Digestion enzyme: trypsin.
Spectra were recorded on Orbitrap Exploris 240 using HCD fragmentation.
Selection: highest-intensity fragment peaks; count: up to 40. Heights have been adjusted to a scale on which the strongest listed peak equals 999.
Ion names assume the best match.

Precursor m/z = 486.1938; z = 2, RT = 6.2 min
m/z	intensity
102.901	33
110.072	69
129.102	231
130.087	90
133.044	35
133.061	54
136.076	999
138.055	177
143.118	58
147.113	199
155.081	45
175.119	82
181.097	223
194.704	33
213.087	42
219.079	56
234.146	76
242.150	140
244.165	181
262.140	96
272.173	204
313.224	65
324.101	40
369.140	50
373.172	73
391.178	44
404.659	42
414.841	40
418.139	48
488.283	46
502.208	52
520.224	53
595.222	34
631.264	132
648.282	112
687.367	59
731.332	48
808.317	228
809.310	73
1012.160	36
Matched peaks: y1-H2O+ = 129.10, y1-NH3+ = 130.09, immonium C(cam) = 133.04, immonium Y = 136.08, y1+ = 147.11, y2+ = 262.14, b2+ = 324.10, y3-H2O+ = 373.17, y3+ = 391.18, y6++ = 404.66, int. C[+57.0215]QE = 418.14, y4+ = 520.22, y5+ = 648.28, y6+ = 808.32
Best candidate: YC[+57.0215]QEEDK - very strong, 99%
Mods: carbamidomethylation on C2
Mass error: +2.9 ppm
Bonds covered: 6 of 6
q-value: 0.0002
Residues whose order the peaks leave open: none